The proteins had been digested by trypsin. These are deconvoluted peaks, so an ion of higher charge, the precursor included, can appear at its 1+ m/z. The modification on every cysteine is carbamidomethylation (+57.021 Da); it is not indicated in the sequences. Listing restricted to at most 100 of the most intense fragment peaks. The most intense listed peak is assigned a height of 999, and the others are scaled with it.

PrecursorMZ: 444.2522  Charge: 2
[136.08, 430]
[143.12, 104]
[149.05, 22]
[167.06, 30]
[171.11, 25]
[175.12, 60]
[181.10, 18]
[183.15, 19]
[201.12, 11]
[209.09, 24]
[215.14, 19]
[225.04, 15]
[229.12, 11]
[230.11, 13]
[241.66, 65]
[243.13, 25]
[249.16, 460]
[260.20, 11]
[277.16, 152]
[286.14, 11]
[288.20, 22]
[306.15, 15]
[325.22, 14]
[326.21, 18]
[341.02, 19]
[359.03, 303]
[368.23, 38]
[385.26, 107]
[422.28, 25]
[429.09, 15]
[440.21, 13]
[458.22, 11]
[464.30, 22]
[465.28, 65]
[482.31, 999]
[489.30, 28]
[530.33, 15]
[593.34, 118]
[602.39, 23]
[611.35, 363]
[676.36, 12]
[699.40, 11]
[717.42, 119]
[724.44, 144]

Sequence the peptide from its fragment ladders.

The 2+ precursor ion, m/z 444.2522, has neutral mass 886.490 Da.

y ladder, read from the C-terminal end, beginning with water plus a proton (19.018):
y1 175.12: +156.10 = R
y2 288.20: +113.08 = L/I
y3 385.26: +97.06 = P
y4 482.31: +97.05 = P
y5 611.35: +129.04 = E
y6 724.44: +113.09 = L/I
What is left from the last y ion to MH+: 163.06 = Y

The peptide assignment is YLEPPLR, for which the calculated mass is 886.491 Da. These steps cannot tell L from I.

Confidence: near certain, 99%
Fragment matches: 136.08 (imm(Y)), 175.12 (y1), 215.14 (int. LE-CO), 241.66 (y4²⁺), 243.13 (int. LE), 249.16 (a2), 277.16 (b2), 288.20 (y2), 368.23 (y3-NH3), 385.26 (y3), 464.30 (y4-H2O), 465.28 (y4-NH3), 482.31 (y4), 593.34 (y5-H2O), 611.35 (y5), 724.44 (y6)